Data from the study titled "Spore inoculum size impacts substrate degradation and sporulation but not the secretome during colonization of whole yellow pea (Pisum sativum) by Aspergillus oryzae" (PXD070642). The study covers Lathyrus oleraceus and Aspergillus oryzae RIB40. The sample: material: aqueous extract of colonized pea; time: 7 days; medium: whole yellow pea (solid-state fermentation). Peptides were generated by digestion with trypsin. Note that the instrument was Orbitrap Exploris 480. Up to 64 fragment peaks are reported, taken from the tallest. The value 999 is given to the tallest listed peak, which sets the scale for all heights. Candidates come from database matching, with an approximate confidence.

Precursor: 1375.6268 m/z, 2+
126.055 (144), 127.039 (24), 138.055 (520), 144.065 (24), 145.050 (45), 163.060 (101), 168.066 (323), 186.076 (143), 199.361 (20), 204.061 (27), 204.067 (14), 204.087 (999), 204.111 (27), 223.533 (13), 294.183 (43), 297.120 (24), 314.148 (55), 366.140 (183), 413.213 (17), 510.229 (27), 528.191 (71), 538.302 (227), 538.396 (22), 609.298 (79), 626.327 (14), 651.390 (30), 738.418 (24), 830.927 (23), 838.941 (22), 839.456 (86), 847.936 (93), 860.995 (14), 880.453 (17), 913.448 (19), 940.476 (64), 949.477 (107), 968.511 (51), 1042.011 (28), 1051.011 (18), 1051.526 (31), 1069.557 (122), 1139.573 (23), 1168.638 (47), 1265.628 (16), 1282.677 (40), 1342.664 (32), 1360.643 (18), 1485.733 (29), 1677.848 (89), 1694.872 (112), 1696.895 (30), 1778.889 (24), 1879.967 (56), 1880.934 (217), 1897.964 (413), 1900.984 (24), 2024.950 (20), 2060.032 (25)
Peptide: QGQVN[Glycan:HexNAc2Hex4]VTETSLPFFK with an M+1 precursor, probable, 90%
Modified residues: an N-glycan of composition HexNAc2Hex4 on N5 | Calculated monoisotopic mass: 2748.2376 Da | Explained intensity: 76% | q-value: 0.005 | Organism: Aspergillus oryzae | Residues the ladder does not order: Q1-Q3, P12-F13, F14-K15
Explained peaks:
* 294.183 = y2
* 538.302 = y4
* 651.390 = y5
* 738.418 = y6
* 839.456 = y7
* 968.511 = y8
* 1069.557 = y9
* 1168.638 = y10
* 1282.677 = y11
* 314.148 = b3
* 413.213 = b4
* 626.327 = b6
* 1265.628 = y11-NH3
* 297.120 = b3-NH3
* 510.229 = b5-NH3
* 609.298 = b6-NH3
* 1139.573 = b11-H2O
* 138.055 = oxonium HexNAc fragment
* 144.065 = oxonium HexNAc fragment
* 168.066 = oxonium HexNAc-2H2O
* 186.076 = oxonium HexNAc-H2O
* 204.087 = oxonium HexNAc
* 366.140 = oxonium HexHexNAc
* 528.191 = oxonium Hex2HexNAc
* 847.936 = Y0++
* 949.477 = Y1++
* 1051.011 = Y2++
* 1694.872 = Y0
* 1897.964 = Y1